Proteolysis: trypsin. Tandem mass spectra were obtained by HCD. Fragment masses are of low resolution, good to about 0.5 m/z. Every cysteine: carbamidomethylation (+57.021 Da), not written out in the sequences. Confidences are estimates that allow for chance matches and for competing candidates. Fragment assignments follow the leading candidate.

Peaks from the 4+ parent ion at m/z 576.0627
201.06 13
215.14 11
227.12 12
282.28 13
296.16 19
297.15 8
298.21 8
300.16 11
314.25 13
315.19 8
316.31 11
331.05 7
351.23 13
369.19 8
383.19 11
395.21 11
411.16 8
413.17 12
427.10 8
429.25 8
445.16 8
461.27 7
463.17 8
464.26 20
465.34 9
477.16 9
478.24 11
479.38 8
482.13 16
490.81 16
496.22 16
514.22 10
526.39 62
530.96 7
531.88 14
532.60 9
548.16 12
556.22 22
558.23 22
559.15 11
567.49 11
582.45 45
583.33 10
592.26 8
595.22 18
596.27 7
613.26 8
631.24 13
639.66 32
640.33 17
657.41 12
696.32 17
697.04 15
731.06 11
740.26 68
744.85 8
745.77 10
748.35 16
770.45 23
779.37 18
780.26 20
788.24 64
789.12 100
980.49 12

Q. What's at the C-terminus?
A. It is arginine (R).

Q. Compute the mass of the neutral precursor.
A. 2300.222 Da, calculated as (m/z − 1.00728) × 4.

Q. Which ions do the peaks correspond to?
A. 331.05: y2 | 631.24: y5 | 316.31: y5++ | 531.88: y9++ | 582.45: y10++ | 639.66: y11++ | 696.32: y12++ | 740.26: y13++ | 788.24: y14++ | 526.39: y14+++ | 201.06: b2 | 314.25: b3 | 514.22: b5 | 296.16: b3-H2O | 496.22: b5-H2O | 613.26: b6 or y5-H2O

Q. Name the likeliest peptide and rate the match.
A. VTIISVIPSIDTGVCDAQTRR
P(correct): 99%
Also possible: none close

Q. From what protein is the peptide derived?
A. Thiol peroxidase (tpx, P80864), residues 46 to 66.

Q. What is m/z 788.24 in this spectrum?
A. The ion observed at m/z 788.24 is y14++. It represents the last 14 residues (PSIDTGVCDAQTRR), charge 2+.